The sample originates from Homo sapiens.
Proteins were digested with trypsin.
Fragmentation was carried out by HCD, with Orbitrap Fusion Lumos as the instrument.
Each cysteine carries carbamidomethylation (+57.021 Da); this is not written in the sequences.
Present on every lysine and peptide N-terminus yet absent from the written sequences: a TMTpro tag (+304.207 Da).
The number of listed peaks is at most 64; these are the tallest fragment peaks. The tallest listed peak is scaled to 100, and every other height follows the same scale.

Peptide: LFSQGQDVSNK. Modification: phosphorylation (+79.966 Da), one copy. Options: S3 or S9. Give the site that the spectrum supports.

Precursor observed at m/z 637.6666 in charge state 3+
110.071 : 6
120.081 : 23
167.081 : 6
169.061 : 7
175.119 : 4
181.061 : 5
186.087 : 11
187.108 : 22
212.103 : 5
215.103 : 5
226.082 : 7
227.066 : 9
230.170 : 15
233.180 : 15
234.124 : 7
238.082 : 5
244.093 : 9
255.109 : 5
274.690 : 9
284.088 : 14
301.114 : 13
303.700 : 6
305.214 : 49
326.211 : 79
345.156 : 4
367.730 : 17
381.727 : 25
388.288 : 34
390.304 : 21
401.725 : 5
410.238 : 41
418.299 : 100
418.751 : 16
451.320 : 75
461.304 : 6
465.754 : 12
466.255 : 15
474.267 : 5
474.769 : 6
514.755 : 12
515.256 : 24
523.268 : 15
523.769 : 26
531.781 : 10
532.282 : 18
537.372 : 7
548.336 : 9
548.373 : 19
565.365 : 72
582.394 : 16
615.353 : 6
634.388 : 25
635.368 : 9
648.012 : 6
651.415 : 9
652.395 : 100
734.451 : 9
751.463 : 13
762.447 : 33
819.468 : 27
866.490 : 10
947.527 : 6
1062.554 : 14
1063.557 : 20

Position of the modification: S3. Written out: LFS[Phospho]QGQDVSNK. On the basis of y4 at 751.463 and y5 at 866.490, the site that fits is S3, not S9.

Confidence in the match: very high
Peak assignments:
* 120.081 = imm F
* 186.087 = int QG
* 187.108 = int VS
* 215.103 = int DV
* 244.093 = int QD
* 301.114 = int GQD
* 305.214 = whole tag
* 390.304 = a1
* 418.299 = b1
* 451.320 = y1
* 537.372 = a2
* 548.336 = y2-NH3
* 565.365 = b2
* 634.388 = b3-H3PO4
* 635.368 = y3-NH3
* 652.395 = y3
* 751.463 = y4
* 762.447 = b4-H3PO4
* 819.468 = b5-H3PO4
* 866.490 = y5
* 947.527 = b6-H3PO4
* 1062.554 = b7-H3PO4